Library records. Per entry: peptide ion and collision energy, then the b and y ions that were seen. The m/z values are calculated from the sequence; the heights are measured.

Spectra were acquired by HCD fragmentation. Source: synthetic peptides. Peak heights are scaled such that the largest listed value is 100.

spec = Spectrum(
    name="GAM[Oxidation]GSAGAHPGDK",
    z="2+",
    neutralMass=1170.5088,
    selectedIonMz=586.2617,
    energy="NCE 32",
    mz=np.array([416.214,896.422,752.369,522.232,681.331,147.113,839.401,262.140,276.101,129.066]),
    intensity=np.array([100.0,89.6,39.5,37.9,37.9,18.0,16.2,14.6,10.5,7.1]),
    assignment=["y4","y10","y8","y11++","y7","y1","y9","y2","b3","b2"]
)

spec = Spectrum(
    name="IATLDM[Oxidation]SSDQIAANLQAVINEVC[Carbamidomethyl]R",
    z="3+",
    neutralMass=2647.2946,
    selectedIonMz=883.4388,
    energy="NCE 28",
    mz=np.array([790.388,960.493,889.456,1088.552,677.304,1078.472,335.150,1191.556,1201.636,1315.679,175.119,434.218,1262.593,185.128,661.323]),
    intensity=np.array([100.0,97.1,82.0,63.1,62.1,44.1,24.4,23.7,23.6,20.0,16.3,13.6,12.8,12.1,9.7]),
    assignment=["y6","y8","y7","y9","y5","b10","y2","b11","y10","y11","y1","y3","b12","b2","b6"]
)

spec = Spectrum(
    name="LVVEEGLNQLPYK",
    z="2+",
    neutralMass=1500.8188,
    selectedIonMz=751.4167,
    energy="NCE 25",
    mz=np.array([407.229,213.160,1289.674,932.520,1190.605,1061.563,312.228,645.340,762.414,520.313,441.271,1095.604,147.113,570.313,627.335,648.372,982.520,875.499,310.176,531.285,740.419,595.806,854.462,694.875,1388.742,1355.721,466.764,1192.657,438.253,381.711]),
    intensity=np.array([100.0,83.6,29.5,29.3,26.7,24.2,21.8,20.2,17.7,16.9,12.8,8.5,7.6,7.4,6.5,5.9,5.9,5.9,5.8,4.7,3.6,3.4,1.6,1.4,0.9,0.4,0.3,0.2,0.1,0.1]),
    assignment=["y3","b2","y11","y8","y10","y9","b3","y11++","y6","y4","b4","b10","y1","b5","b6","y5","b9","y7","y2","y9++","b7","y10++","b8","y12++","y12","b12","y8++","b11","y7++","y6++"]
)

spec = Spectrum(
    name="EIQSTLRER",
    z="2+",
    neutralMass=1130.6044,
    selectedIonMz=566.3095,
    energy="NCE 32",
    mz=np.array([175.119,501.788,445.246,957.500,889.485,761.426,243.134,304.162,381.217,674.394,371.193,573.347,337.701]),
    intensity=np.array([100.0,86.0,41.2,37.3,24.6,22.1,19.4,12.9,11.1,8.7,7.7,5.0,4.1]),
    assignment=["y1","y8++","y7++","b8","y7","y6","b2","y2","y6++","y5","b3","y4","y5++"]
)

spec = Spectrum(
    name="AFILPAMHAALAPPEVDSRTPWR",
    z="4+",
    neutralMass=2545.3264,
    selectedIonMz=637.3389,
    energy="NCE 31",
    mz=np.array([701.358,797.920,833.439,739.053,219.113,762.402,670.341,175.119,705.860,901.968,601.648,332.197,401.720,1051.534,967.489,508.767,917.459,645.328,604.336,669.007,802.432,815.445,573.289]),
    intensity=np.array([100.0,71.9,60.3,48.4,47.2,37.9,32.9,32.9,30.4,28.4,25.0,23.7,16.5,11.5,10.4,10.0,10.0,9.6,9.4,8.8,7.8,7.4,7.1]),
    assignment=["y19+++","y14++","y15++","y20+++","b2","y13++","y11++","y1","y12++","y16++","y16+++","b3","y6++","y19++","y17++","y8++","y7","y17+++","b12++","y18+++","y6","b16++","y9++"]
)

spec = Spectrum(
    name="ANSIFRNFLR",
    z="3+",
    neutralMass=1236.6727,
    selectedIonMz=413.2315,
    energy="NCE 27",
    mz=np.array([526.804,426.746,583.825,483.288,186.087,175.119,353.211,549.314,532.288,288.203,273.119,435.271,689.373,218.139,852.484]),
    intensity=np.array([100.0,58.4,42.4,17.2,9.4,6.8,4.7,3.6,2.3,2.2,2.0,1.5,0.5,0.2,0.2]),
    assignment=["y8++","y6++","y9++","y7++","b2","y1","y5++","y4","b9++","y2","b3","y3","b6","y3++","y6"]
)

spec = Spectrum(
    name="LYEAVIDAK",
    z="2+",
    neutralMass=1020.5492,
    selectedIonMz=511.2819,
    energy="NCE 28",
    mz=np.array([745.409,616.366,277.155,908.472,218.150,446.261,545.329,333.177,406.197,477.234,576.303,147.113,454.740]),
    intensity=np.array([100.0,35.6,34.1,29.1,13.0,12.4,11.1,10.6,7.5,4.2,2.7,2.7,2.7]),
    assignment=["y7","y6","b2","y8","y2","y4","y5","y3","b3","b4","b5","y1","y8++"]
)

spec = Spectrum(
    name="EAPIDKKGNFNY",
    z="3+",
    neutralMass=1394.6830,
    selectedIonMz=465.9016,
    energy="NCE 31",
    mz=np.array([182.081,598.309,201.087,985.474,296.124,477.256,549.783,742.352,1098.558,550.790,870.447,633.828,607.812,493.241,435.727]),
    intensity=np.array([100.0,37.5,15.7,9.9,8.0,6.8,5.6,4.2,3.6,3.3,3.1,3.0,2.9,2.7,2.3]),
    assignment=["y1","y10++","b2","y8","y2","b9++","y9++","y6","y9","b10++","y7","y11++","b11++","y8++","y7++"]
)

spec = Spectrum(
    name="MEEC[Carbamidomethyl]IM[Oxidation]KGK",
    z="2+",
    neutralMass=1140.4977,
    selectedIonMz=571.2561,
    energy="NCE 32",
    mz=np.array([261.090,147.113,881.422,505.736,441.215,204.134,479.265,752.379,1010.465,592.349,390.133]),
    intensity=np.array([100.0,93.5,87.8,54.7,42.8,38.1,33.5,33.5,32.4,28.1,21.0]),
    assignment=["b2","y1","y7","y8++","y7++","y2","y4","y6","y8","y5","b3"]
)

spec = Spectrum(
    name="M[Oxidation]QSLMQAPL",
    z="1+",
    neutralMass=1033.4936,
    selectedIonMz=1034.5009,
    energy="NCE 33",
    mz=np.array([276.101,363.133,476.217,229.155,607.258,806.354,300.192,735.316]),
    intensity=np.array([100.0,63.4,41.7,30.0,21.8,12.2,8.5,6.5]),
    assignment=["b2","b3","b4","y2","b5","b7","y3","b6"]
)